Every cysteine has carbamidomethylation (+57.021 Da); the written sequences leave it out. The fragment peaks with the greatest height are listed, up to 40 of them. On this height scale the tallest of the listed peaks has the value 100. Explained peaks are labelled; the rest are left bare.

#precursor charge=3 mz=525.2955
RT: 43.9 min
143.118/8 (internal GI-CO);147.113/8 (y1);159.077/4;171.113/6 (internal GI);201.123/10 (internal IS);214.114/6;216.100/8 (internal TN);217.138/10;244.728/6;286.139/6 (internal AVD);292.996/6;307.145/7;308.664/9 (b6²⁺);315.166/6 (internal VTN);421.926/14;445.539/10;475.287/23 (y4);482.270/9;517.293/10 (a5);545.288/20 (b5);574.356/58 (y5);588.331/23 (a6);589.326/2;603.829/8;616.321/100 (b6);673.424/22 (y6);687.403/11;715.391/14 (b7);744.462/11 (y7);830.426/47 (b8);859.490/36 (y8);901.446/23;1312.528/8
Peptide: RGISMAVDAVVTNLK - 99%
Formula: C67H120N20O21S | Calculated mass: 1572.8658 Da | Matched intensity: 77% | Cleavages seen: 8 of 14 | Neutral mass: 1572.865 Da | Order taken from the database: R1-M5, T12-L14

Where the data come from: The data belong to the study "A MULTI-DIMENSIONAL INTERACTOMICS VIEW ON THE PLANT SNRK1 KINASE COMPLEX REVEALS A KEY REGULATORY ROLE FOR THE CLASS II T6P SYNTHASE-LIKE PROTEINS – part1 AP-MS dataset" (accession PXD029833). The sample was obtained from Arabidopsis thaliana. The digesting enzyme was trypsin.